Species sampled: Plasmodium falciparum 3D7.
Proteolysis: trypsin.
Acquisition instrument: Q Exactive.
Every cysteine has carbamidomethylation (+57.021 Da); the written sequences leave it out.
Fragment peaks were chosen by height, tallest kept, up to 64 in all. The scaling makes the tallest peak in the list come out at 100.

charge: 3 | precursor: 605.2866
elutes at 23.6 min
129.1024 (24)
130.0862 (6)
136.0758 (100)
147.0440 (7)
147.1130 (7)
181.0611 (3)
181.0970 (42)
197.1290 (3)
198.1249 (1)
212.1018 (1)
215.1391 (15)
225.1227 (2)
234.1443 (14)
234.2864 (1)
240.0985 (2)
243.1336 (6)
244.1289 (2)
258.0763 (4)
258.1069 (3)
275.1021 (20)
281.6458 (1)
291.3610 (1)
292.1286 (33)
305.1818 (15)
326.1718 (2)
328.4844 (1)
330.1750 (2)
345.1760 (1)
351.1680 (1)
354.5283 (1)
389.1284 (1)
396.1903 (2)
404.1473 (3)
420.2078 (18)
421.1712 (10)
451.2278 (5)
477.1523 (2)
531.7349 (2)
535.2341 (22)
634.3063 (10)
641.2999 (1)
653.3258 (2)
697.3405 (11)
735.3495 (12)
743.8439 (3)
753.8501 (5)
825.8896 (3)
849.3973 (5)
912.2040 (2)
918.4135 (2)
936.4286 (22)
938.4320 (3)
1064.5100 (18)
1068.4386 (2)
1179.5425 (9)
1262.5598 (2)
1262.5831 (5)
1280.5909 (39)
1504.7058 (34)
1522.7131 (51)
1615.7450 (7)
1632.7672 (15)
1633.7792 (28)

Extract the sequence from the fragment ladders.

The precursor has m/z 605.2866 and charge 3+, which gives a neutral mass of 1812.838 Da.

From a start of water plus a proton (19.018), the y ions read from the C-terminal end:
y1 147.1130: +128.0952 = K
y2 234.1443: +87.0313 = S
y3 305.1818: +71.0375 = A
y4 420.2078: +115.0260 = D
y5 535.2341: +115.0263 = D
y6 634.3063: +99.0722 = V
y7 735.3495: +101.0432 = T
y8 849.3973: +114.0478 = N
y9 936.4286: +87.0313 = S
y10 1064.5100: +128.0814 = K
y11 1179.5425: +115.0325 = D
y12 1280.5909: +101.0484 = T
y14 1522.7131: +242.1222 = a gap that could be E + L/I, or K + N
Last y ion to MH+: 291.13 = a gap that could be Q + Y

b ions, from the N-terminus, starting at a proton (1.007):
b2 292.1286: +291.1213 = a gap that could be Q + Y
b3 421.1712: +129.0426 = E

From b 421.1712, y 1280.5909 and the neutral mass: 113.09 = L/I

Combined: <gap 291.1213>ELTDKSNTVDDASK. These steps give only the mass of each gap. Read L as L or I.

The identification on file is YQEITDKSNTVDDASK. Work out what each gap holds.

291.1213: YQ, 291.122 by calculation
Its calculated mass is 1812.838 Da, and the precursor gives 1812.838.

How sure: very strong
Matched peaks: 129.1024 (y1-H2O) | 130.0862 (y1-NH3) | 136.0758 (immonium Y) | 147.1130 (y1) | 197.1290 (int IT-H2O) | 215.1391 (int IT) | 225.1227 (int EI-H2O) | 234.1443 (y2) | 240.0985 (int QE-H2O) | 243.1336 (int EI) | 244.1289 (int DK) | 258.1069 (int QE) | 275.1021 (b2-NH3) | 292.1286 (b2) | 305.1818 (y3) | 330.1750 (int KSN) | 345.1760 (int TDK) | 389.1284 (int DDAS) | 404.1473 (b3-NH3) | 420.2078 (y4) | 421.1712 (b3) | 531.7349 (b9-NH3(2+)) | 535.2341 (y5) | 634.3063 (y6) | 697.3405 (y13(2+)) | 735.3495 (y7) | 825.8896 (y15(2+)) | 849.3973 (y8) | 918.4135 (y9-H2O) | 936.4286 (y9) | 1064.5100 (y10) | 1179.5425 (y11) | 1262.5831 (b11-NH3) | 1280.5909 (y12) | 1504.7058 (y14-H2O) | 1522.7131 (y14) | 1632.7672 (y15-H2O) | 1633.7792 (y15-H2O 13C)